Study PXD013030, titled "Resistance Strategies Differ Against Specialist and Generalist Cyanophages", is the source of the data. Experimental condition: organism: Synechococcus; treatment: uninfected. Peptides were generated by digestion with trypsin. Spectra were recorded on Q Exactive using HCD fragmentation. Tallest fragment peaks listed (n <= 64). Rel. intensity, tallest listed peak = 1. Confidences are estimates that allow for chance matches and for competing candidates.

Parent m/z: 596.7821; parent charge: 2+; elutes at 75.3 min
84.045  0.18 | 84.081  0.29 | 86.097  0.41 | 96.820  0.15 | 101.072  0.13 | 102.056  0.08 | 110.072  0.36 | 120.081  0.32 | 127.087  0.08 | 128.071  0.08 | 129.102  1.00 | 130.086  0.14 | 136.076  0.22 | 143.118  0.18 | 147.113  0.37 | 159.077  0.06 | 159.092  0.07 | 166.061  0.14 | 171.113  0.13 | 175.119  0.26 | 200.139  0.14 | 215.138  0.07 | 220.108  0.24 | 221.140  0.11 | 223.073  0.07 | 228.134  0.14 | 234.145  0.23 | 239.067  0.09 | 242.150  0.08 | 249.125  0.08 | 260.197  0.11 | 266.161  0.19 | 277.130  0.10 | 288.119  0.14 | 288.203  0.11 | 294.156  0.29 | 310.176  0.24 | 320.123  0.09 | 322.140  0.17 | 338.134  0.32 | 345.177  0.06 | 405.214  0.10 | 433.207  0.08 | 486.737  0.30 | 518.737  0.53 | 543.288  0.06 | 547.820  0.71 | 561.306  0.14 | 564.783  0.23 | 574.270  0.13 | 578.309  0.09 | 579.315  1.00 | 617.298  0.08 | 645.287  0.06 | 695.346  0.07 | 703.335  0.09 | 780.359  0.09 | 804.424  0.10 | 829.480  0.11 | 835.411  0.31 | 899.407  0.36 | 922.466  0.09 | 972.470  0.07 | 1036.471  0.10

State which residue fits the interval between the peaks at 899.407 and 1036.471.
A residue mass of 137.059, that of histidine (H), matches the observed gap of 137.064.

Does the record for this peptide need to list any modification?
Yes. Modification(s): carbamidomethylation on the N-terminus and oxidation on M4.

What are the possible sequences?
(cam)-VHGM(ox)FWQSK [strong, 85%]

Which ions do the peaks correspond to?
129.102: a_1, 518.737: y_8++, 147.113: y_1, 110.072: immonium H, 899.407: y_7, 120.081: immonium F, 835.411: y_7-CH4SO, 486.737: y_8-CH4SO++, 294.156: b_2, 84.081: immonium K-NH3, 234.145: y_2, 564.783: precursor-CH4SO++, 266.161: a_2, 84.045: immonium Q-NH3, 130.086: y_1-NH3, 101.072: immonium Q, 1036.471: y_8, 695.346: y_5, 159.092: immonium W, 972.470: y_8-CH4SO, 345.177: y_3-NH3, 645.287: b_5

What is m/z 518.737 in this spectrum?
That's y_8++ at m/z 518.737, in other words the last 8 residues (HGMFWQSK), charge 2+.

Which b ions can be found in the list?
b2 and b5.